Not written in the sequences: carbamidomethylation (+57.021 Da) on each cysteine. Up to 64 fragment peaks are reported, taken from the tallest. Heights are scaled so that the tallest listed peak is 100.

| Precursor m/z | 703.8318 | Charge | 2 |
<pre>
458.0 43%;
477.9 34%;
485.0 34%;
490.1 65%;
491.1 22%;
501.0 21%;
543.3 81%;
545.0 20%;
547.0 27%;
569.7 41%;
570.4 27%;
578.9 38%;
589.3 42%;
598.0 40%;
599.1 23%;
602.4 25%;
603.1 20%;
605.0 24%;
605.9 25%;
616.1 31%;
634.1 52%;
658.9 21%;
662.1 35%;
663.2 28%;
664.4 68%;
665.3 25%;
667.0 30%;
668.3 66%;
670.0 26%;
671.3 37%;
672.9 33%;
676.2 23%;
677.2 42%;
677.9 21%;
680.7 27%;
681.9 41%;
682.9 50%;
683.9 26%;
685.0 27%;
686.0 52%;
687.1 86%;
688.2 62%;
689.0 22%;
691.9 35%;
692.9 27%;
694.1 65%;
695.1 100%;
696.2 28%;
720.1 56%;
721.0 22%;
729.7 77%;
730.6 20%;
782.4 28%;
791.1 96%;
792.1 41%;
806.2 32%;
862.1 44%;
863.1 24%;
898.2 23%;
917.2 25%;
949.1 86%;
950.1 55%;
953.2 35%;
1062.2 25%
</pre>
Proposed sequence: DSAALSAADDPFAR
How sure: confident
Mods: none
Precursor mass error: +1.2 ppm
Cleavages seen: 7 of 13
Precursor neutral mass: 1405.649 Da
Residues whose order the peaks leave open: D1-A4, P11-R14
Peak identities: 458.0 -> b_5, 490.1 -> y_4, 491.1 -> y_4 isotope, 545.0 -> b_6, 605.0 -> y_5, 616.1 -> b_7, 687.1 -> b_8, 720.1 -> y_6, 721.0 -> y_6 isotope, 791.1 -> y_7, 792.1 -> y_7 isotope, 862.1 -> y_8, 863.1 -> y_8 isotope, 917.2 -> b_10, 949.1 -> y_9, 950.1 -> y_9 isotope, 1062.2 -> y_10

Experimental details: Protease: trypsin. Fragmentation = CID. The fragment scans are low resolution (about ±0.5 m/z).